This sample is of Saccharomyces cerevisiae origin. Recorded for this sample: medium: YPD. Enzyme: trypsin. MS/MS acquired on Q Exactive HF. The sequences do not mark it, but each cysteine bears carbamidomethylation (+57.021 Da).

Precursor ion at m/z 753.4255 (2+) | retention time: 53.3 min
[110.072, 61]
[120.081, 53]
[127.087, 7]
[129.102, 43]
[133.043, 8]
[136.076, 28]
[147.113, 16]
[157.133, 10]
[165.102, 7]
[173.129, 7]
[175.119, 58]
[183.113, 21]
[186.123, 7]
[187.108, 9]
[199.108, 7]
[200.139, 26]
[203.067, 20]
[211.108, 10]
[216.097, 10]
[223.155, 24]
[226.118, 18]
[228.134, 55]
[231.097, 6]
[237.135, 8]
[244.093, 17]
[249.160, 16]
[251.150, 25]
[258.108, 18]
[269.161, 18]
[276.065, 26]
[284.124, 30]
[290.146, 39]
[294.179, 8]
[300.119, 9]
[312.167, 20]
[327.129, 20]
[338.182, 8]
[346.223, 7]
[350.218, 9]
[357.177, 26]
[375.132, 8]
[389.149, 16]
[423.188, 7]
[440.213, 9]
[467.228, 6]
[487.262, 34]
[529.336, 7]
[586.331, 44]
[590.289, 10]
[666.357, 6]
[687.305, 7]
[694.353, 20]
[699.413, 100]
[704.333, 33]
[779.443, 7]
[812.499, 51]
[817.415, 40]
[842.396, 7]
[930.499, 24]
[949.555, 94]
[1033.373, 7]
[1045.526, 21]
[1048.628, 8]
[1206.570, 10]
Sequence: LNETVHILVGTPGR (high)
PTMs: none
Calculated mass: 1504.8362 Da
Mass error: +0.2 ppm
Intensity explained: 53%
Protein: ATP-dependent RNA helicase DHH1 (DHH1, P39517)
Residues: 161-174
Organism: Saccharomyces cerevisiae
Neutral mass: 1504.836 Da
Peak assignments: 699.413 = y7, 949.555 = y9, 110.072 = imm(H), 175.119 = y1, 228.134 = b2, 812.499 = y8, 586.331 = y6, 487.262 = y5, 357.177 = b3, 200.139 = a2, 251.150 = int HI, 223.155 = int HI-CO, 694.353 = b6, 312.167 = y3-NH3, 244.093 = int NE, 211.108 = b2-NH3, 216.097 = int NE-CO, 440.213 = b4-H2O, 350.218 = int VHI, 1048.628 = y10, 237.135 = int VH, 338.182 = int TVH, 199.108 = int TP, 666.357 = a6, 231.097 = int ET, 467.228 = int ETVH